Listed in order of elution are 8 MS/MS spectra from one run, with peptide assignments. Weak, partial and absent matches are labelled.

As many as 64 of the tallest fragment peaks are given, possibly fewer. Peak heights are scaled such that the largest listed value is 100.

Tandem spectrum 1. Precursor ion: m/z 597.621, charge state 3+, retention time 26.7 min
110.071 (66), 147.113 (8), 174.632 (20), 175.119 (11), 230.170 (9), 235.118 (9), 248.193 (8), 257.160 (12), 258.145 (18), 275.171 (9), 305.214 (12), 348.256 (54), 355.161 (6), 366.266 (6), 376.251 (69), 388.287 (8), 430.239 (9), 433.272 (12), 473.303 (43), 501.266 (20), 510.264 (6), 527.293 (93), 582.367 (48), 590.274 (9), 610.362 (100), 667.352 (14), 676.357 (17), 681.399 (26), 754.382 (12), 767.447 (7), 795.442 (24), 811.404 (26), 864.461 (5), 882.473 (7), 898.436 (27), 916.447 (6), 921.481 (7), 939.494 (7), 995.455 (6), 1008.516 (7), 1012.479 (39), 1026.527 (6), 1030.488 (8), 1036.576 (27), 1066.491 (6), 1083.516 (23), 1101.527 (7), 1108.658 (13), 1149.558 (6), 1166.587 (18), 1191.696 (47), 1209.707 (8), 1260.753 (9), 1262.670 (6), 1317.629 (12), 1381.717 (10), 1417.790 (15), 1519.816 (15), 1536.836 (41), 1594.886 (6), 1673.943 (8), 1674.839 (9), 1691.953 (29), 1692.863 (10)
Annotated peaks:
110.071  H immonium
175.119  y1
235.118  PH internal
305.214  tag ion
348.256  a1
376.251  b1
430.239  y4
473.303  b2
510.264  y5-NH3
527.293  y5
582.367  a3
610.362  b3
667.352  y7-H3PO4
681.399  b4
754.382  y8-H3PO4
767.447  a5
795.442  b5
811.404  y9-H3PO4
864.461  b6-H2O
882.473  b6
898.436  y10-H3PO4
921.481  b7-H2O
939.494  b7
1008.516  b8-H2O
1012.479  y11-H3PO4
1026.527  b8
1083.516  y12-H3PO4
1166.587  b10-H3PO4
1317.629  y14-H3PO4
Putative peptide: [TMTpro]-APHANSGSAS[Phospho]PPASR (prob. 0.99)
Calculated mass: 1789.8433 Da
Bonds covered: 11 of 14

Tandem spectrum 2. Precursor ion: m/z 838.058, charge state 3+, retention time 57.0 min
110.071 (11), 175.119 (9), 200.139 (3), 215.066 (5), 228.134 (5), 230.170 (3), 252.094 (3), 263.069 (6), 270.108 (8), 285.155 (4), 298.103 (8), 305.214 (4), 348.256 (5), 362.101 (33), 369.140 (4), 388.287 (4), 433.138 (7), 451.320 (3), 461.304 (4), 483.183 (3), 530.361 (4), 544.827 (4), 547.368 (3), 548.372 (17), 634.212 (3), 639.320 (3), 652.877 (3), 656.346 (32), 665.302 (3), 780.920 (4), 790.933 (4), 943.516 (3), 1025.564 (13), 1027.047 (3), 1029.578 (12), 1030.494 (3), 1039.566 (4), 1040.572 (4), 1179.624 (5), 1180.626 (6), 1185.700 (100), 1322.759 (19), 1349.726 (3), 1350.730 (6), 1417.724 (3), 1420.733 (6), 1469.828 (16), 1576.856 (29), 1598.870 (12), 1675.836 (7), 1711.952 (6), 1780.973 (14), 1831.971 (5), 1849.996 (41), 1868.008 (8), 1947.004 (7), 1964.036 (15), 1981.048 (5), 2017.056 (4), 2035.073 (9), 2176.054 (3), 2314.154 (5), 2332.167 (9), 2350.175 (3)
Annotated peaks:
110.071  H immonium
175.119  y1
215.066  b2
263.069  DM[Oxidation] internal
298.103  b3-CH4SO
305.214  tag ion
362.101  b3
369.140  b4-CH4SO
433.138  b4
483.183  b5-CH4SO
530.361  PK[TMTpro] internal
544.827  y6++
634.212  b6
639.320  y5-NH3
656.346  y5
790.933  y10-H2O++
1027.047  y15-H3PO4++
1185.700  y7
1322.759  y8
1469.828  y9
1598.870  y10
1711.952  y11
1780.973  y12-H3PO4
1868.008  y13-H3PO4
Putative peptide: [Acetyl]-GDM[Oxidation]ANSS[Phospho]IEFHPK[TMTpro]PQQQR (prob. 0.95)
Calculated mass: 2511.1538 Da
Bonds covered: 12 of 17
Taxon: Rattus norvegicus

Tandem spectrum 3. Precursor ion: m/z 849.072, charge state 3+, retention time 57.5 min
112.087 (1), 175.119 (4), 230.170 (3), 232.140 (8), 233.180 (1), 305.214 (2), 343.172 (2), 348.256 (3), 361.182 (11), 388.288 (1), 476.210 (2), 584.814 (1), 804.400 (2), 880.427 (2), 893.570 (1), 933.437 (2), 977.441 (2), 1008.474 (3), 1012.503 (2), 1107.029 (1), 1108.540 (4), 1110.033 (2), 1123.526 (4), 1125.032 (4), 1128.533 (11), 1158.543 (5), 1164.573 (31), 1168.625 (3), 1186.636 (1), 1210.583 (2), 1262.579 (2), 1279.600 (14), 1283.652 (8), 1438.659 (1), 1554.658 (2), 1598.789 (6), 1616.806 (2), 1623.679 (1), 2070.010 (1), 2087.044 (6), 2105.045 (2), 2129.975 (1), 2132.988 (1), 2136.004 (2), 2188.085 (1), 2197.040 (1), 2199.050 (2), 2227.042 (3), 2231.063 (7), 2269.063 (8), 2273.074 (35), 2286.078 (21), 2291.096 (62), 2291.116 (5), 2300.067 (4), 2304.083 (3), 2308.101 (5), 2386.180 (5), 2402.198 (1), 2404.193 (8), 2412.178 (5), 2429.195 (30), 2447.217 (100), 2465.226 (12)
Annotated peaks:
112.087  R-NH3 immonium
175.119  y1
232.140  y2
305.214  tag ion
343.172  y3-H2O
361.182  y3
476.210  y4
584.814  b5-H3PO4++
880.427  y7
893.570  b3-H3PO4
977.441  y8-NH3
1108.540  b14-H3PO4++
1164.573  y10
1168.625  b5-H3PO4
1262.579  y11-NH3
1279.600  y11
1283.652  b6-H3PO4
1438.659  b7
1554.658  y13
1623.679  y14-H3PO4
2070.010  b12
2087.044  b13-H3PO4
Putative peptide: [TMTpro]-SK[TMTpro]S[Phospho]C[Carbamidomethyl]DDGLNTFRDEGR (prob. 0.70); alternatively [TMTpro]-S[Phospho]K[TMTpro]SC[Carbamidomethyl]DDGLNTFRDEGR (prob. 0.25)
Same sequence; the site is what is uncertain.
Taxon: Rattus norvegicus

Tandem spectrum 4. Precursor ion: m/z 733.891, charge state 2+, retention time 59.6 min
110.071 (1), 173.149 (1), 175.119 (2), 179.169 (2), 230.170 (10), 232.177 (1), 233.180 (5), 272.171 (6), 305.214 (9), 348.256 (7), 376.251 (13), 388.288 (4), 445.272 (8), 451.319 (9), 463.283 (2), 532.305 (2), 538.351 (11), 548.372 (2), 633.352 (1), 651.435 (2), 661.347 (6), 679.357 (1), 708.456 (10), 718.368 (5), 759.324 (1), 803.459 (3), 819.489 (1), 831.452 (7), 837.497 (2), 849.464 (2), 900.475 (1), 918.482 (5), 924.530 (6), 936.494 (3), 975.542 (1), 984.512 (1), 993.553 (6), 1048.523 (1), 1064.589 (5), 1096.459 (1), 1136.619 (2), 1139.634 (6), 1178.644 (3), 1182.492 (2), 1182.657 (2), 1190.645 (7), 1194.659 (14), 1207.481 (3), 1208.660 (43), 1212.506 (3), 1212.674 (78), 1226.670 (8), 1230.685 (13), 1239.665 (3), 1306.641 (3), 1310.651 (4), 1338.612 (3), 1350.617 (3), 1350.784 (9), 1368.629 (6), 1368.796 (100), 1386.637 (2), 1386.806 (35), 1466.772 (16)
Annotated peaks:
305.214  tag ion
348.256  a1
376.251  b1
445.272  b2-H3PO4
451.319  y1
532.305  b3-H3PO4
538.351  y2
651.435  y3
661.347  b4-H3PO4
708.456  y4
718.368  b5-H3PO4
759.324  b4
819.489  y5-H2O
831.452  b6-H3PO4
837.497  y5
918.482  b7-H3PO4
924.530  y6
993.553  y7-H3PO4
1466.772  parent
Putative peptide: [TMTpro]-AS[Phospho]SEGLSK[TMTpro] (prob. 0.70); alternatively [TMTpro]-ASS[Phospho]EGLSK[TMTpro] (prob. 0.30)
Same sequence; the site is what is uncertain.
Taxon: Rattus norvegicus

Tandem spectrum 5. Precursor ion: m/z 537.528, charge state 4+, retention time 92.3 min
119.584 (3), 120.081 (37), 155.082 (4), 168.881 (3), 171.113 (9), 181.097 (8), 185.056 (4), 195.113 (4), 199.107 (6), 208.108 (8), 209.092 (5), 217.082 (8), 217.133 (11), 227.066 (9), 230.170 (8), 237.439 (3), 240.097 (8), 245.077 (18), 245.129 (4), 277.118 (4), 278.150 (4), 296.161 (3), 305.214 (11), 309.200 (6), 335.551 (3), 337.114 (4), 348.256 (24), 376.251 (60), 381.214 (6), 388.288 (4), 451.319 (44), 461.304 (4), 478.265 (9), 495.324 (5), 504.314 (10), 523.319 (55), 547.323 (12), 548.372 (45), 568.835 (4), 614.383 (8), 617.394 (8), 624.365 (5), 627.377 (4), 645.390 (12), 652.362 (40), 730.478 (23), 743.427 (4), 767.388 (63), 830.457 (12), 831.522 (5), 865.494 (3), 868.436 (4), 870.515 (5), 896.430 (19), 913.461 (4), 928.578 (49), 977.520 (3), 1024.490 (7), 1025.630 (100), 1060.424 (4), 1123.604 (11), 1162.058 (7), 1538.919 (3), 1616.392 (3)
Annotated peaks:
120.081  F immonium
171.113  PT-CO internal
181.097  PT-H2O internal
195.113  PP internal
199.107  PT internal
217.082  ED-CO internal
227.066  ED-H2O internal
245.077  ED internal
277.118  FE internal
278.150  PPT-H2O internal
296.161  PPT internal
305.214  tag ion
309.200  y3-H3PO4++
348.256  a1
376.251  b1
451.319  y1
495.324  a2
523.319  b2
548.372  y2
617.394  y3-H3PO4
624.365  a3
652.362  b3
730.478  y4-H3PO4
767.388  b4
831.522  y5-H3PO4
868.436  a5
896.430  b5
928.578  y6-H3PO4
1024.490  b6
1025.630  y7-H3PO4
1123.604  y7
Putative peptide: [TMTpro]-AFEDEQPPTLS[Phospho]PK[TMTpro] (prob. 0.99)
Calculated mass: 2146.0844 Da
Bonds covered: 8 of 12
Taxon: Rattus norvegicus

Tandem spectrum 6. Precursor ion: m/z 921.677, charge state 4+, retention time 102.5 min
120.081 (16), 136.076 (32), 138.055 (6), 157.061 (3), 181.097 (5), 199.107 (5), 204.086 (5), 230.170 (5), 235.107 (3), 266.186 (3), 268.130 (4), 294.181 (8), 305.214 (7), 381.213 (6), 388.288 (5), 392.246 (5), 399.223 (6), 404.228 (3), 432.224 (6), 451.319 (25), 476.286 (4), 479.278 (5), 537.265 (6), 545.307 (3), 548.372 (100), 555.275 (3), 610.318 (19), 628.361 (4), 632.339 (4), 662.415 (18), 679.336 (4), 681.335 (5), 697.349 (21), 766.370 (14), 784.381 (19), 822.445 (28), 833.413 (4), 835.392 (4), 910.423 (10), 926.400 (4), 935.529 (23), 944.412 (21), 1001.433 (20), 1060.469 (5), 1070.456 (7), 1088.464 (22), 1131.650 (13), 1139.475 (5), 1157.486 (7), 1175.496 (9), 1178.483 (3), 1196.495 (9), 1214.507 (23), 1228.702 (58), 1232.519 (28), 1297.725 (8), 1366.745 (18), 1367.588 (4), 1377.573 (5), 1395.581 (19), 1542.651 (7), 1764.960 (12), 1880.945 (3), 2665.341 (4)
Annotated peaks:
120.081  F immonium
136.076  Y immonium
181.097  PT-H2O internal
199.107  PT internal
235.107  FS internal
294.181  PPV internal
305.214  tag ion
392.246  b1
399.223  SPTL internal
451.319  y1
479.278  b2
548.372  y2
610.318  b3
662.415  y3
679.336  b4-H2O
681.335  PPVLC[Carbamidomethyl]N internal
697.349  b4
766.370  b5-H2O
784.381  b5
822.445  y4
833.413  y12-NH3++
926.400  b6-H2O
935.529  y5
944.412  b6
1001.433  b7
1060.469  a8
1070.456  b8-H2O
1088.464  b8
1131.650  y7
1157.486  b9-H2O
1175.496  b9
1214.507  b10-H2O
1228.702  y8
1232.519  b10
1297.725  y9-H3PO4
1367.588  a11
1377.573  b11-H2O
1395.581  b11
1542.651  b12
1880.945  y14
Putative peptide: [TMTpro]-SSMSSC[Carbamidomethyl]GSSGYFSSSPTLSSS[Phospho]PPVLC[Carbamidomethyl]NPK[TMTpro] (prob. 0.70); alternatively [TMTpro]-SSMSSC[Carbamidomethyl]GSSGYFSSS[Phospho]PTLSSSPPVLC[Carbamidomethyl]NPK[TMTpro] (prob. 0.10); alternatively [TMTpro]-SSMSSC[Carbamidomethyl]GSSGYFSSSPTLS[Phospho]SSPPVLC[Carbamidomethyl]NPK[TMTpro] (prob. 0.05); alternatively something unlisted (prob. 0.15)
Same sequence; the site is what is uncertain.
Taxon: Rattus norvegicus

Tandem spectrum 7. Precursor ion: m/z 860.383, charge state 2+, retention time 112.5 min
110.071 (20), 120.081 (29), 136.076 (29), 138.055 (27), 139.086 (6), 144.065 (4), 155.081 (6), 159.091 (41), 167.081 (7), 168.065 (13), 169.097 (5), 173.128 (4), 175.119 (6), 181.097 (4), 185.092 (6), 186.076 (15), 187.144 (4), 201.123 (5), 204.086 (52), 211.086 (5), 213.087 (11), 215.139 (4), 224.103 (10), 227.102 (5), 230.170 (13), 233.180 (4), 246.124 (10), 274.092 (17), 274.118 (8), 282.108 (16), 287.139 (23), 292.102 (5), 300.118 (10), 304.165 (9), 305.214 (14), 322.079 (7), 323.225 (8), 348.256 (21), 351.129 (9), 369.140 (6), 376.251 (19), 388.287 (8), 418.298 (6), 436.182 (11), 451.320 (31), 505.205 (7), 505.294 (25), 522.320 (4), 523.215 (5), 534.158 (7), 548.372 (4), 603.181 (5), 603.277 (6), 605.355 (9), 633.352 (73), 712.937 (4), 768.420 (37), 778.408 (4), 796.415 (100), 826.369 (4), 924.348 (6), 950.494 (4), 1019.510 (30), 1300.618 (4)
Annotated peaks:
136.076  Y immonium
155.081  PG internal
159.091  W immonium
185.092  PD-CO internal
213.087  PD internal
246.124  SW-CO internal
274.118  SW internal
282.108  PDS-H2O internal
300.118  PDS internal
304.165  y2
305.214  tag ion
322.079  PGS[Phospho] internal
348.256  a1
376.251  b1
505.294  b2
534.158  PGS[Phospho]PD internal
603.277  y5
605.355  a3
633.352  b3
768.420  a4
778.408  b4-H2O
796.415  b4
826.369  y8-H3PO4
924.348  y8
950.494  b6
1019.510  b7-H3PO4
Putative peptide: [TMTpro]-AEQYPGS[Phospho]PDSWV (prob. 0.98)
Calculated mass: 1718.7514 Da
Bonds covered: 7 of 11

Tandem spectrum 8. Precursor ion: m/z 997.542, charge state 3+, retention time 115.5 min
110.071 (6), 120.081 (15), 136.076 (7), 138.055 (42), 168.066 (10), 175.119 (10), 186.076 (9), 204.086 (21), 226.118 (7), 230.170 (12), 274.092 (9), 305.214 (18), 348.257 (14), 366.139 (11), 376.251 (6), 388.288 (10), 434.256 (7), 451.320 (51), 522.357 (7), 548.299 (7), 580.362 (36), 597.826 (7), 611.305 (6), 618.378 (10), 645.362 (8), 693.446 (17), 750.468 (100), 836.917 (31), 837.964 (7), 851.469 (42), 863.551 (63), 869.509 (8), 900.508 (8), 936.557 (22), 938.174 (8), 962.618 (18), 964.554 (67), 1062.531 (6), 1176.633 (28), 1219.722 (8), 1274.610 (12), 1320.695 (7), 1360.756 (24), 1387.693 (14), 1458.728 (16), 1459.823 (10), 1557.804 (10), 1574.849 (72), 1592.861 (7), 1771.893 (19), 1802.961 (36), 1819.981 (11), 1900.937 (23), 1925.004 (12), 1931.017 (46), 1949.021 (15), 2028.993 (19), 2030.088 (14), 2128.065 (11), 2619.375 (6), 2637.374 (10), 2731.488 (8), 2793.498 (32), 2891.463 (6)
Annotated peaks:
136.076  Y immonium
305.214  tag ion
348.257  a1
376.251  b1
451.320  y1
580.362  y2
611.305  PDLAVD internal
645.362  b9-H3PO4++
693.446  y3
750.468  y4
836.917  b12++
851.469  b5-H3PO4
863.551  y5
962.618  y6
964.554  b6-H3PO4
1062.531  b6
1176.633  b8-H3PO4
1219.722  y8
1274.610  b8
1360.756  b10-H3PO4
1387.693  b9
1458.728  b10
1459.823  b11-H3PO4
1557.804  b11
1574.849  b12-H3PO4
1771.893  b13
1802.961  b14-H3PO4
1900.937  b14
1931.017  b15-H3PO4
2028.993  b15
2030.088  b16-H3PO4
2128.065  b16
Putative peptide: [TMTpro]-ASRYS[Phospho]IPDLAVDVEQVIGLEK[TMTpro] (prob. 0.65); alternatively [TMTpro]-AS[Phospho]RYSIPDLAVDVEQVIGLEK[TMTpro] (prob. 0.30)
Same sequence; the site is what is uncertain.
Taxon: Rattus norvegicus

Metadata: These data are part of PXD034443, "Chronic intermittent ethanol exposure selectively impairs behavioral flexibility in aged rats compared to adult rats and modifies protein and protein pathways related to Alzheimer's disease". This one is from Rattus norvegicus. Conditions of this sample: material: hippocampus; time: aged (70 weeks old at start); extract: phosphopeptide enrichment; tmt mix: ethanol gavage and water gavage rats; fraction: 5. Protease used: trypsin. The mass spectrometer used for acquisition was Q Exactive HF.